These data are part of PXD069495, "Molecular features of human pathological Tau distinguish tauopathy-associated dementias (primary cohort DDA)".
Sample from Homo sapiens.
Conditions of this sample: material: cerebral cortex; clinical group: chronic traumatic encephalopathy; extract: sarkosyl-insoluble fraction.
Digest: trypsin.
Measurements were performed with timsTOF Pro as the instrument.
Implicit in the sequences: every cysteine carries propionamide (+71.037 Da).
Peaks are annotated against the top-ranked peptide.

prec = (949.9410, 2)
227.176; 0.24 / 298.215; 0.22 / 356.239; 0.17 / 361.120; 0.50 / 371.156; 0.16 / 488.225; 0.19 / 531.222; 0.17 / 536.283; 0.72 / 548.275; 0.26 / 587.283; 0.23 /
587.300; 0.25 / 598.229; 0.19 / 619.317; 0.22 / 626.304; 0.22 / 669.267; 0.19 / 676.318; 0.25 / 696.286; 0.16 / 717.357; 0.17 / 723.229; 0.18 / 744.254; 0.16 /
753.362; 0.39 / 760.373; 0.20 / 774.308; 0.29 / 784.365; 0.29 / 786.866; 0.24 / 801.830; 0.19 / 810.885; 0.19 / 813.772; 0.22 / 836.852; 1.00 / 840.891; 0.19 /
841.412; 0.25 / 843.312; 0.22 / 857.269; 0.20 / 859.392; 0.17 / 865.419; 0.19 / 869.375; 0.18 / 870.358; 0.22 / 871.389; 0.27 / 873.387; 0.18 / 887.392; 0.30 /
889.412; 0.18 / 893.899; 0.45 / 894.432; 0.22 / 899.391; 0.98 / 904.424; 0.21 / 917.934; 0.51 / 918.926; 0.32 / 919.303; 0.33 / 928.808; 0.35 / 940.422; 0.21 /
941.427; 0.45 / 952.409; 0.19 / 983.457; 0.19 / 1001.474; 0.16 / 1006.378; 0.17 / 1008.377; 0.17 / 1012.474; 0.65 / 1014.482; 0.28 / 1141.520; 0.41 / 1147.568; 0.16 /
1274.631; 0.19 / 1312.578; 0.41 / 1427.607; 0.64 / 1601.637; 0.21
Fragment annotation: 227.176 b2, 298.215 b3, 361.120 int(ACD), 536.283 y4, 587.283 b5, 619.317 y5-CH4SO, 626.304 b6-H2O, 784.365 y6, 836.852 y14^2+, 859.392 a8, 869.375 b8-H2O, 870.358 b8-NH3, 887.392 b8, 899.391 y7, 917.934 p-CH4SO^2+, 941.427 p-NH3^2+, 983.457 b9-NH3, 1012.474 y8, 1141.520 y9, 1312.578 y11, 1427.607 y12, 1601.637 y13
ID: LLACDGNEIDTM(ox)FVDR
How sure: almost certain
Theoretical neutral mass: 1897.8550 Da
Precursor mass error: +6.6 ppm
Matched intensity: 49%
Cleavages seen: 9 of 15
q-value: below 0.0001
Protein: Phosphatidylserine lipase ABHD16A (ABHD16A, O95870)
Location: 255-270
Measured neutral mass: 1897.867 Da